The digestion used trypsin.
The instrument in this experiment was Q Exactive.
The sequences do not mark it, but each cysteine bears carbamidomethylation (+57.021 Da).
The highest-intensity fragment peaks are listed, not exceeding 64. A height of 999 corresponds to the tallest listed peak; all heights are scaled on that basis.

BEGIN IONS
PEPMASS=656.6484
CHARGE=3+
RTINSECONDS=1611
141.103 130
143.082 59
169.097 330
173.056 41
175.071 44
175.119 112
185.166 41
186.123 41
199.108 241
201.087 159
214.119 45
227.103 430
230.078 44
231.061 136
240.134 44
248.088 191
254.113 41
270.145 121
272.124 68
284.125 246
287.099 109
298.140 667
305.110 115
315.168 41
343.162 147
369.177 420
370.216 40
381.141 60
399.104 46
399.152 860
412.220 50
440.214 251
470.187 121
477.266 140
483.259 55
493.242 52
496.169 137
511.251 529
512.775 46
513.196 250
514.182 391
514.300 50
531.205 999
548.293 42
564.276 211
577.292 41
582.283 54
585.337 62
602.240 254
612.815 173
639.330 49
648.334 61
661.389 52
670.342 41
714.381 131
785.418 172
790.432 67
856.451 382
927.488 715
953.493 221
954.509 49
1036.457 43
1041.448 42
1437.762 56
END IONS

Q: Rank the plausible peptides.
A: SKAVQAEAAAPAEAAAPEGDN (99%)

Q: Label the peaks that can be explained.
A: 531.205 y5, 399.152 internal-PEGD, 927.488 b10, 298.140 internal-PAE, 511.251 internal-PAEAAA, 227.103 internal-PE, 369.177 internal-APAE, 514.182 y5-NH3, 856.451 b9, 169.097 internal-AP, 602.240 y6, 440.214 internal-PAEAA, 513.196 y5-H2O, 284.125 internal-PEG, 199.108 b2-NH3, 248.088 y2, 612.815 b13^2+, 785.418 b8, 201.087 internal-AE, 343.162 internal-AEAA, 231.061 y2-NH3, 714.381 b7, 141.103 internal-AP-CO, 270.145 b3-NH3, 305.110 y3, 287.099 y3-H2O, 272.124 internal-AEA, 585.337 b6, 648.334 b14^2+, 143.082 internal-AA, 514.300 b5, 639.330 b14-H2O^2+, 512.775 b11^2+, 214.119 internal-AAA, 230.078 y2-H2O, 240.134 internal-AAP, 548.293 b12^2+, 1041.448 y11, 173.056 internal-GD, 254.113 internal-AEA-H2O
Further peaks fit a co-eluting peptide: SSGQYEAITASAK [z=2] - 175.071 b2, 477.266 y5, 661.389 y7, 790.432 y8, 953.493 y9